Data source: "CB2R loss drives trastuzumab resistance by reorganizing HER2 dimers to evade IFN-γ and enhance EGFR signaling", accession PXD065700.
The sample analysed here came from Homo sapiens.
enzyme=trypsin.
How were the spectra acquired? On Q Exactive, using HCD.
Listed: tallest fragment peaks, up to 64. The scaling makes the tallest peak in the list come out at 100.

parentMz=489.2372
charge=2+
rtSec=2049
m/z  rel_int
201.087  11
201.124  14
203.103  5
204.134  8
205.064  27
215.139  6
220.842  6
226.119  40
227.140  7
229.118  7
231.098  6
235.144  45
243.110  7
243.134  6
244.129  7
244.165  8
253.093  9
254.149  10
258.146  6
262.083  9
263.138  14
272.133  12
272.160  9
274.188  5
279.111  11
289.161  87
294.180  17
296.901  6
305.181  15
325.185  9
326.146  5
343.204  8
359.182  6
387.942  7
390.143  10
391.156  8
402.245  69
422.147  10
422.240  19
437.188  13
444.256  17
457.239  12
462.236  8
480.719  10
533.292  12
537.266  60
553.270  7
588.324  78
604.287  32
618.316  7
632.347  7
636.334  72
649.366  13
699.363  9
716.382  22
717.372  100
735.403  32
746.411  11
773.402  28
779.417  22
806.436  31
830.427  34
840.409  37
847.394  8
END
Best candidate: M(+15.99)GGQWLGGR
Assignment confidence: 99%
Other candidates: -
Molecular formula: C41H64N14O12S
Theoretical neutral mass: 976.4549 Da
Precursor mass error: +5.1 ppm
Share of listed intensity explained: 33%
Bonds covered: 6 of 8
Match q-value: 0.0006
Observed mass: 976.460 Da
Peptide ends: one end was not made by the enzyme
Fragment assignments: b2 = 205.064; internal GGQ = 243.110; b3 = 262.083; y3-NH3 = 272.133; y3 = 289.161; b4-CH4SO = 326.146; b4 = 390.143; y4 = 402.245; prec-NH3^2 = 480.719; y5 = 588.324; y6-NH3 = 699.363; y6 = 716.382; y7 = 773.402; y8 = 830.427